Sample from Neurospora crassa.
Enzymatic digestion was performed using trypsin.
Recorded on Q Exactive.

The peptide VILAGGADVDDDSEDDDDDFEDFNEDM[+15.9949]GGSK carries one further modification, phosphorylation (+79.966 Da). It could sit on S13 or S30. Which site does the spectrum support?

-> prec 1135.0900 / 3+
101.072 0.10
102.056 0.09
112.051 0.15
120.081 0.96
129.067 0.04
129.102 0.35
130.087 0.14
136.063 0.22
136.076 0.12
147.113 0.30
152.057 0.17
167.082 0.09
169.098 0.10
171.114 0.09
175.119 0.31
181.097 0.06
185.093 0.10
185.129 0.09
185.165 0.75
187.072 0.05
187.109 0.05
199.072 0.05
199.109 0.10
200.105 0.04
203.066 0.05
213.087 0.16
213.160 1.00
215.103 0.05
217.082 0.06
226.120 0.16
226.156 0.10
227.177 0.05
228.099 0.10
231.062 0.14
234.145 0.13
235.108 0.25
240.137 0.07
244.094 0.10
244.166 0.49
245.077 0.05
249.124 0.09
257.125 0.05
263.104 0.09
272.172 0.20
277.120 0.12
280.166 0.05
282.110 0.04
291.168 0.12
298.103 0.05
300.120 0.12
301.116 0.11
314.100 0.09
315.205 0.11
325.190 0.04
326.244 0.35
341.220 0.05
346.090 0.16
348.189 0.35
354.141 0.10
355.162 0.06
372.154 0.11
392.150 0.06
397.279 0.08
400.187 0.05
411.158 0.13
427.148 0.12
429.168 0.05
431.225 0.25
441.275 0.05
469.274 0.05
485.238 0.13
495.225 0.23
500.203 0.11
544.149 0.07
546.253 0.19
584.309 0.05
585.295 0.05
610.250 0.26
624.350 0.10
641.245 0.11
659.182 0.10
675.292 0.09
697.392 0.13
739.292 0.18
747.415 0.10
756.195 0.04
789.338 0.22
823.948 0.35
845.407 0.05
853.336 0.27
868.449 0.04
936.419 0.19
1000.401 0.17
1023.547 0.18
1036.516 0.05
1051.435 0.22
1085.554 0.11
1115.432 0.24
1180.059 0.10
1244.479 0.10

y4 at 348.189, y6 at 610.250 and y8 at 853.336 will fit S13 but will not fit S30. The site of modification is S13; the peptide is VILAGGADVDDDS[+79.9663]EDDDDDFEDFNEDM[+15.9949]GGSK.

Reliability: high
Peaks accounted for:
213.160,b2
120.081,imm F
185.165,a2
326.244,b3
348.189,y4
129.102,y1-18
147.113,y1
853.336,y8
610.250,y6
431.225,y5-64
1115.432,y10
495.225,y5
789.338,y8-64
1051.435,y10-64
546.253,y6-64
739.292,y7
1000.401,y9
346.090,int. DDD
130.087,y1-17
697.392,b8
234.145,y2
291.168,y3
301.116,int. GGAD
1244.479,y11
244.094,int. GAD
102.056,imm E
675.292,y7-64
397.279,b4
257.125,int. AGGA